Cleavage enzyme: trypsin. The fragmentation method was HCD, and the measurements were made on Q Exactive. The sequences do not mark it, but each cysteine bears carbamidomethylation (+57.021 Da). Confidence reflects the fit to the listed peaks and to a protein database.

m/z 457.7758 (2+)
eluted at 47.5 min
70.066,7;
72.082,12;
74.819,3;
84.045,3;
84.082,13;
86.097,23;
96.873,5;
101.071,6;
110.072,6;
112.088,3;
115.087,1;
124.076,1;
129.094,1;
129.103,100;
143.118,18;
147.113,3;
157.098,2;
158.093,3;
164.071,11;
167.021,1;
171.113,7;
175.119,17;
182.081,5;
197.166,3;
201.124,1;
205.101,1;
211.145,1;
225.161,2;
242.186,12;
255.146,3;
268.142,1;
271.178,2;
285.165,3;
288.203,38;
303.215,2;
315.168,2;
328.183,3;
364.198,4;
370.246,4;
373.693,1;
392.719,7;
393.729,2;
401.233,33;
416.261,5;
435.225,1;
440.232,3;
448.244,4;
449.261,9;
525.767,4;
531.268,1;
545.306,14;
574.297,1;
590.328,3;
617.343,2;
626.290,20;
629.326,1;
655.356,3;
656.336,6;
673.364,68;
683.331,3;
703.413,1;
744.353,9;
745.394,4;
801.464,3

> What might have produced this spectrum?
1. LKQEQLR | 99%

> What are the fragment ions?
673.364 [y5] | 288.203 [y2] | 401.233 [y6²⁺] | 86.097 [immonium L/I] | 175.119 [y1] | 545.306 [y4] | 84.082 [immonium K-NH3] | 242.186 [b2] | 449.261 [parent-NH3²⁺] | 392.719 [y6-NH3²⁺] | 101.071 [immonium Q] | 656.336 [y5-NH3] | 416.261 [y3] | 370.246 [b3] | 158.093 [y1-NH3] | 655.356 [y5-H2O] | 801.464 [y6] | 328.183 [y5-H2O²⁺] | 112.088 [immonium R-NH3] | 84.045 [immonium E-H2O] | 225.161 [b2-NH3] | 271.178 [y2-NH3]

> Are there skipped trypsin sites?
1 missed, following K2.

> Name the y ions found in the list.
y1, y2, y3, y4, y5 and y6.

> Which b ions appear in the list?
b2 and b3.

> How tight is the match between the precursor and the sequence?
That is an error of +2.8 ppm, since the calculated m/z is 457.7745.